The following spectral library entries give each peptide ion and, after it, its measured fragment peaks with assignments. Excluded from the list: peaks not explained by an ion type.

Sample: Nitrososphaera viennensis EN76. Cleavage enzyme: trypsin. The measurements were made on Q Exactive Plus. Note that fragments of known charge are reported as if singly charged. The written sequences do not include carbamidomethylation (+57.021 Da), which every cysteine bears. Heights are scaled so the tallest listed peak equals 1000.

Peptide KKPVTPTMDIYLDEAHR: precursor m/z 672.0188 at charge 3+
169.134 / 325 internal PV-CO
171.112 / 53 internal TP-CO
175.119 / 266 y1
181.098 / 27 internal TP-H2O
197.128 / 385 internal PV
199.107 / 79 internal TP
201.123 / 53 internal VT
226.155 / 21 internal KP
240.171 / 24 b2-NH3
257.197 / 223 b2
298.176 / 360 internal PVT
312.177 / 69 y2
348.122 / 34 internal TMD
383.214 / 152 y3
445.177 / 161 internal PTMD
452.222 / 53 y7++
512.258 / 363 y4
554.367 / 51 b5
627.284 / 794 y5
730.846 / 153 y12++
740.368 / 783 y6
879.435 / 32 y15++
903.431 / 1000 y7
998.533 / 404 b9
1131.537 / 244 y9
1460.693 / 521 y12
1561.728 / 128 y13
Est. probability: 99%